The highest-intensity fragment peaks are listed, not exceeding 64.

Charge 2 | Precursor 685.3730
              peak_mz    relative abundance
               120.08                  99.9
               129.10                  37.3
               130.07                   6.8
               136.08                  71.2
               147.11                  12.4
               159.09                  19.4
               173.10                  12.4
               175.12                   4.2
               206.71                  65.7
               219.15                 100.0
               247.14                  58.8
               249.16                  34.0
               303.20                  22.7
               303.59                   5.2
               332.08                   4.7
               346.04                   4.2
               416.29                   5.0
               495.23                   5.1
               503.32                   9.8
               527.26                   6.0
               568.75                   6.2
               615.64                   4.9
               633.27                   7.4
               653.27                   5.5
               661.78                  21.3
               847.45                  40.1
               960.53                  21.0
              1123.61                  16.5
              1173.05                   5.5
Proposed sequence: FVYITENSIGVK
Confidence: very high, 99%
Chemical formula: C64H100N14O19 | Calculated mass: 1368.7289 Da | Precursor mass error: +1.8 ppm | Bond coverage: 7 of 11 | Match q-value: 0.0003 | Species: Pyrococcus furiosus | Observed mass: 1368.731 Da
Ion assignments: immonium F = 120.08; y1-18 = 129.10; immonium Y = 136.08; y1 = 147.11; a2 = 219.15; b2 = 247.14; y3 = 303.20; y4 = 416.29; y5 = 503.32; y8 = 847.45; y9 = 960.53; y10 = 1123.61

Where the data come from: This one is from Pyrococcus furiosus. The protease here was trypsin. Recorded on Q Exactive HF.